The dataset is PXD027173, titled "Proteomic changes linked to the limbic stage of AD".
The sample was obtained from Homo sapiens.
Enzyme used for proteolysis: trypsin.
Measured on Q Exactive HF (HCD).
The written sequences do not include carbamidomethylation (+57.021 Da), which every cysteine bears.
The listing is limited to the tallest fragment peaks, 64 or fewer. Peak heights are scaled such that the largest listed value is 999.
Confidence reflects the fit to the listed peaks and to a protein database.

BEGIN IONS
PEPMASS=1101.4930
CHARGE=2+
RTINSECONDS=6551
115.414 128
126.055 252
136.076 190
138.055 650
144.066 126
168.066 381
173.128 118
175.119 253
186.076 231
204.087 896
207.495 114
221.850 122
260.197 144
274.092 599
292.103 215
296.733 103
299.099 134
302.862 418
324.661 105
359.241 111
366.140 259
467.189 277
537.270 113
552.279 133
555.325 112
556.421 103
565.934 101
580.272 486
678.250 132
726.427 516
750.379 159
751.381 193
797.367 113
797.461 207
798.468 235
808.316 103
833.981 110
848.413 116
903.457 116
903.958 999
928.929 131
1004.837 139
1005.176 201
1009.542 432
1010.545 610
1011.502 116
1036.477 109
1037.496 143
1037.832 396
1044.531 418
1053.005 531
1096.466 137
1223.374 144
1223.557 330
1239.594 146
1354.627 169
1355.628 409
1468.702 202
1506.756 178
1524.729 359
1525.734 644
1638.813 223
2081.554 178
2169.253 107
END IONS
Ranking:
* NS[Phospho]DPALGLDDDPDAPAAQLAR (0.99)
Elemental formula: C88H141N26O38P
Monoisotopic mass: 2200.9638 Da
Organism: Homo sapiens
Measured neutral mass: 2200.971 Da
Explained peaks: y1+ at 175.12, b3-H3PO4+ at 299.10, y3+ at 359.24, b5-H3PO4+ at 467.19, b6-H3PO4+ at 580.27, b6+ at 678.25, y7+ at 726.43, b8-H3PO4+ at 750.38, y8+ at 797.46, y18++ at 903.46, y10+ at 1009.54, y12+ at 1239.59, y13+ at 1354.63, y15+ at 1524.73, y15+ 13C at 1525.73